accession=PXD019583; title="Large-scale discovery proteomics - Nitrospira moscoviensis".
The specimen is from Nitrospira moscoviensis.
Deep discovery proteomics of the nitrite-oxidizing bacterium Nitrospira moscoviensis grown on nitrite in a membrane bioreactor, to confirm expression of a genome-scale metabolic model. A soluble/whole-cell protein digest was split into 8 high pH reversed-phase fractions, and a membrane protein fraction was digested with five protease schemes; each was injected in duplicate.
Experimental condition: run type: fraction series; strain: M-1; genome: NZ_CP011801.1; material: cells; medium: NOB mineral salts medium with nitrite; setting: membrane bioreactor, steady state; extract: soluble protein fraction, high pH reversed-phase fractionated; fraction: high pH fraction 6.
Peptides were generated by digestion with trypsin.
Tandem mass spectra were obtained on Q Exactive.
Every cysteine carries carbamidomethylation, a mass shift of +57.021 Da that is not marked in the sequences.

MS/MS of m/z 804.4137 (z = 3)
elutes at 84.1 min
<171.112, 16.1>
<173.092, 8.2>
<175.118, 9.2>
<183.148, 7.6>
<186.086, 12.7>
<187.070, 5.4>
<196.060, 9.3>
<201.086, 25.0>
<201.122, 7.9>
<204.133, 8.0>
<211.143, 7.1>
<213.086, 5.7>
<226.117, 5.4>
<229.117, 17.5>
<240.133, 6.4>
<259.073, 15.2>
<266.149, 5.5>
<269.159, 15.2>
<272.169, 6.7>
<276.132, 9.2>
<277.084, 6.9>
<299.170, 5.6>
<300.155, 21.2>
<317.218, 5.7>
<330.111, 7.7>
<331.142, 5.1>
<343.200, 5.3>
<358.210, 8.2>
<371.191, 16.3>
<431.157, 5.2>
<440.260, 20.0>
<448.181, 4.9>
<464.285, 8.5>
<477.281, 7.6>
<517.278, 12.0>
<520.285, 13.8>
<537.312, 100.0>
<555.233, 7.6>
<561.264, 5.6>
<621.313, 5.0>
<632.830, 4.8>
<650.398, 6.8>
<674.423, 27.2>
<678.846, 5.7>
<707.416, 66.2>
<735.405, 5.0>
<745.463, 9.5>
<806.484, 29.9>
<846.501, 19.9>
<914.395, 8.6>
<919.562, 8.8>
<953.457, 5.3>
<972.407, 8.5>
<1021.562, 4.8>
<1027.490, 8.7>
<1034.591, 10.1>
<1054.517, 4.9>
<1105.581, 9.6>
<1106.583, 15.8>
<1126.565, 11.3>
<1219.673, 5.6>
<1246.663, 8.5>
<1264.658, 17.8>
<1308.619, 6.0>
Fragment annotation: {"y1+ +R": 175.12, "y2+ +P": 272.17, "y4+ +PA": 440.26, "y5+ +P": 537.31, "y5++": 269.16, "y6+ +I": 650.40, "y7+ +G": 707.42, "y8+ +V": 806.48, "y9+ +L": 919.56, "y10+ +D": 1034.59, "b2+ +EM(+15.99)": 277.08, "y5-NH3+": 520.29, "b2-CH4SO+": 213.09, "b2-H2O+": 259.07, "b3-H2O+": 330.11, "b8-H2O+": 914.40, "b9-H2O+": 1027.49, "internal LG": 171.11, "internal IP-CO": 183.15, "internal AN": 186.09, "internal DL-CO": 201.12, "internal IP": 211.14, "internal DL": 229.12, "internal PPA": 266.15, "internal QF": 276.13, "internal LGQ": 299.17, "internal GQFD": 448.18}
Proposed peptides:
1) EM(+15.99)ANDNKLLGQFDLVGIPPAPR, 90%
Formula: C106H171N29O33S | Matched intensity: 55% | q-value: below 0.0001 | Measured neutral mass: 2410.219 Da